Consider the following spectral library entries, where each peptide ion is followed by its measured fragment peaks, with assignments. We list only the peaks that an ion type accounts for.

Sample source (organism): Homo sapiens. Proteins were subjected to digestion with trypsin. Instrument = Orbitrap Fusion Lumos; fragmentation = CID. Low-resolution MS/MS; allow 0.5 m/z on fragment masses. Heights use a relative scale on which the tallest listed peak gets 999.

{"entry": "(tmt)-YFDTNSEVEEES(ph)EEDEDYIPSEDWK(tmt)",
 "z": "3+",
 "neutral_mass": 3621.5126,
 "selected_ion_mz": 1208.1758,
 "mz_array": [990.5,1317.5,991.6,1260.9,1185.4,1103.5,1314.4,1104.5,1086.3,1572.7,1573.7,870.3,495.8,1315.5,1443.6,1444.6,1087.4,677.4,1381.6,562.3,1382.6,871.4,957.4,1026.3],
 "intensity_array": [999,667,487,381,167,82,65,64,60,60,52,43,42,41,41,36,36,27,27,24,24,23,22,22],
 "annotation": ["y6","b19++","y6 M+1","b18++","b8","y7","b9","y7 M+1","b7","b11","b11 M+1","b5","y6++","b9 M+1","b10","b10 M+1","b7 M+1","y3","y9","y2","y9 M+1","b5 M+1","b6","y14++"]}
Conf.: 99%